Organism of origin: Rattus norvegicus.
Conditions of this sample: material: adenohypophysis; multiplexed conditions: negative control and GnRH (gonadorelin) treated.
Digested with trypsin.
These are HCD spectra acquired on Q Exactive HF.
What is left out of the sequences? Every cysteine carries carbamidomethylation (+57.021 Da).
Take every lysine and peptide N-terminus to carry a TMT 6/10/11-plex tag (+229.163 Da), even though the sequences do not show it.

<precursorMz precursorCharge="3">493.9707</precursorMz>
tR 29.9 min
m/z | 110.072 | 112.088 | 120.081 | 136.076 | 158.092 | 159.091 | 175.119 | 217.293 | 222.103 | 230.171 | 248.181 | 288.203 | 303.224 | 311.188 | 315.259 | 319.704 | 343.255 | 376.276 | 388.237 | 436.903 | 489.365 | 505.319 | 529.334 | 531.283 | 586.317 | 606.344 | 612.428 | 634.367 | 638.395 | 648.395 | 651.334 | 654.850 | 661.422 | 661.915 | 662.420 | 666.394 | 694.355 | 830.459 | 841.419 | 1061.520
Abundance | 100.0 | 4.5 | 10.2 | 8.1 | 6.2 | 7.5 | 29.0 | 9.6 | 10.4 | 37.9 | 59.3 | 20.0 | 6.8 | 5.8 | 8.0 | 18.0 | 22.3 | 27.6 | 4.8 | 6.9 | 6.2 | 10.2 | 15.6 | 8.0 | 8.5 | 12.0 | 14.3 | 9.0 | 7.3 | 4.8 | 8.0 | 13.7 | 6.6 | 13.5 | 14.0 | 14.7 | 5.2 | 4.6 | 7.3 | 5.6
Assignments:
110.072,imm H
230.171,whole tag
315.259,a1
343.255,b1
376.276,y1
505.319,y2
612.428,b4
634.367,y3
Ranking:
#1 LVLGPHEEK (confident)
Mods: only the fixed ones | Elemental formula: C62[13C]8H116N14[15N]2O18 | Theoretical neutral mass: 1478.8863 Da | Matched intensity: 39% | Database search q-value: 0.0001